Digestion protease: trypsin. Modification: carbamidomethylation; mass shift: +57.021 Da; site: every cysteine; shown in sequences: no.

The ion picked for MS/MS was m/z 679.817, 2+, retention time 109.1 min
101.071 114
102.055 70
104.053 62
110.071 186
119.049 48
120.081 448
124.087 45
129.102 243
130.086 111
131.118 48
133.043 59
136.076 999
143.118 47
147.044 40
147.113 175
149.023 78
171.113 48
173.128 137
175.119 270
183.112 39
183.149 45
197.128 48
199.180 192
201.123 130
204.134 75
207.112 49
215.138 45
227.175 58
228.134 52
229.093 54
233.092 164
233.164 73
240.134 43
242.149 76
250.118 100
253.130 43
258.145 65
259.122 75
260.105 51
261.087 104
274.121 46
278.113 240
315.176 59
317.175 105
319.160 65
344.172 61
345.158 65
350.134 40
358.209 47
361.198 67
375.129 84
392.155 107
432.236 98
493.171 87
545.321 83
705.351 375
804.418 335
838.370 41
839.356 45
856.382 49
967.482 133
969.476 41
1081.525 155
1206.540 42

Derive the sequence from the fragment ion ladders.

Given a precursor m/z of 679.817 and a charge of 2+, the neutral mass equals 1357.619 Da.

The y ions, taken from the C-terminus, build up from water plus a proton (19.018):
y1 175.119: +156.101 = R
y2 361.198: +186.079 = W
y3 432.236: +71.038 = A
y4 545.321: +113.085 = L/I
y5 705.351: +160.030 = C(+57.02)
y6 804.418: +99.067 = V
y7 967.482: +163.064 = Y
y8 1081.525: +114.043 = N
How far from the last y ion to MH+? 277.10 = a gap that fits N + Y (order open)

Reading from the N-terminal end, the b series starts at a proton (1.007):
b2 278.113: +277.106 = a gap that fits N + Y (order open)
b3 392.155: +114.042 = N

The steps fix <277.106>NYVCLAWR, where a mass stands for residues that they leave open. L stands for leucine or isoleucine, which have the same mass.

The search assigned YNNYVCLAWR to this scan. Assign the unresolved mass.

YN accounts for the 277.106 gap (calc. 277.106).
Calculated mass 1357.624 Da; observed 1357.619 Da.

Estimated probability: 0.99
Identified fragments:
m/z 133.043: immonium C(cam)
m/z 136.076: immonium Y
m/z 175.119: y(1)
m/z 229.093: internal-NN
m/z 250.118: a(2)
m/z 260.105: b(2)-H2O
m/z 261.087: b(2)-NH3
m/z 274.121: internal-CL
m/z 278.113: b(2)
m/z 344.172: y(2)-NH3
m/z 345.158: internal-CLA
m/z 361.198: y(2)
m/z 375.129: b(3)-NH3
m/z 392.155: b(3)
m/z 432.236: y(3)
m/z 545.321: y(4)
m/z 705.351: y(5)
m/z 804.418: y(6)
m/z 967.482: y(7)
m/z 1081.525: y(8)